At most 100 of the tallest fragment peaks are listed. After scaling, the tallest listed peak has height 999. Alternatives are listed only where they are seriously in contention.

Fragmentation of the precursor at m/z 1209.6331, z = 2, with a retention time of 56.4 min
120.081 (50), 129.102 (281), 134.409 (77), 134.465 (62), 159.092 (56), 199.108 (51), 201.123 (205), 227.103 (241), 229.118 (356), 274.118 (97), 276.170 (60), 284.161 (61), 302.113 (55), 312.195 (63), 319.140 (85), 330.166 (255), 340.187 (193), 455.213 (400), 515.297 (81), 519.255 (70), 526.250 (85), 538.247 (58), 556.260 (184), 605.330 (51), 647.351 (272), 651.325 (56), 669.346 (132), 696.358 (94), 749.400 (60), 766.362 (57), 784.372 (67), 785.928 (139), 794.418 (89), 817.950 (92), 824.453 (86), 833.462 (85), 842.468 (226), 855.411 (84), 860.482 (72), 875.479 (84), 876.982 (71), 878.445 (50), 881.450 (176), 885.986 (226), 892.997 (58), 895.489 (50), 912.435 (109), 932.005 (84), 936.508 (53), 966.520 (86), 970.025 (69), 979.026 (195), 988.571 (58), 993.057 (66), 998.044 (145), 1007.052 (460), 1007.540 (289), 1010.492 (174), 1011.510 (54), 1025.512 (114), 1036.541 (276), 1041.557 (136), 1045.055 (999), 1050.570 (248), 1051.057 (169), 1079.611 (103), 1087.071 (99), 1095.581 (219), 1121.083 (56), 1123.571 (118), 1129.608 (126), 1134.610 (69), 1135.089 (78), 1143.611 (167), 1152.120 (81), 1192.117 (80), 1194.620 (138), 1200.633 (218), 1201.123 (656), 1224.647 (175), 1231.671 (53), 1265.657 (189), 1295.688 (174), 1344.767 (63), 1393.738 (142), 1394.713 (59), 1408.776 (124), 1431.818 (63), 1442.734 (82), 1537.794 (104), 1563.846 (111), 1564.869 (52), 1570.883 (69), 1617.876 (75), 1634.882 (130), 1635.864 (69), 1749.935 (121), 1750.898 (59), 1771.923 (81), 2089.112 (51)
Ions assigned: 319.14 is y2+ +WN, 519.26 is y4+ +LS, 647.35 is y5+ +K, 794.42 is y6+ +F, 881.45 is y7+ +S, 1010.49 is y8+ +E, 1123.57 is y9+ +I, 1194.62 is y10+ +A, 1265.66 is y11+ +A, 1393.74 is y12+ +K, 1563.85 is y14+ +GL, 1634.88 is y15+ +A, 817.95 is y15++, 1749.94 is y16+ +D, 875.48 is y16++, 932.01 is y17++ +I, 2089.11 is y19+ +PE, 1045.06 is y19++, 1095.58 is y20++ +T, 1152.12 is y21++ +L, 229.12 is b2+ +DL, 330.17 is b3+ +T, 556.26 is b5+ +PE, 669.35 is b6+ +I, 784.37 is b7+ +D, 855.41 is b8+ +A, 912.44 is b9+ +G, 1025.51 is b10+ +L, 1224.65 is b12+ +KA, 1295.69 is b13+ +A, 1408.78 is b14+ +I, 1537.79 is b15+ +E, 1771.92 is b17+ +SF, 1007.05 is b19++ +KL, 1050.57 is b20++ +S, 1143.61 is b21++ +W, 302.11 is y2-NH3+, 1617.88 is y15-NH3+, 1036.54 is y19-NH3++, 1087.07 is y20-NH3++, 538.25 is b5-H2O+, 651.33 is b6-H2O+, 766.36 is b7-H2O+, 998.04 is b19-H2O++, 1041.56 is b20-H2O++, 1134.61 is b21-H2O++, 1135.09 is b21-NH3++, 201.12 is a2+, 1200.63 is prec-H2O++, 1201.12 is prec-NH3++, 199.11 is internal TP, 227.10 is internal PE, 274.12 is internal SW, 276.17 is internal FK, 340.19 is internal PEI, 455.21 is internal PEID, 515.30 is internal KLSW, 526.25 is internal PEIDA, 120.08 is F immonium, 159.09 is W immonium
Top hit: DLTPEIDAGLKAAIESFKLSWN, confident
PTMs: none
Elemental formula: C110H172N26O35
Calculated monoisotopic mass: 2417.2478 Da
Share of listed intensity explained: 72%
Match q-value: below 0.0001
Protein: ATP synthase subunit alpha (atpA, B2UNX6)
Location: 489-510
Organism: Akkermansia muciniphila
Measured neutral mass: 2417.252 Da
Stretches of unproven order: P4-E5

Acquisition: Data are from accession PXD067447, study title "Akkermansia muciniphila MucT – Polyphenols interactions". The sample was sourced from Akkermansia muciniphila ATCC BAA-835. Sample details: strain: MucT (ATCC BAA-835); material: cells; medium: basal medium; treatment: vehicle control; time: 21 h. The peptides come from proteins digested with trypsin. The spectra come from Orbitrap Exploris 480, and fragmentation was by HCD.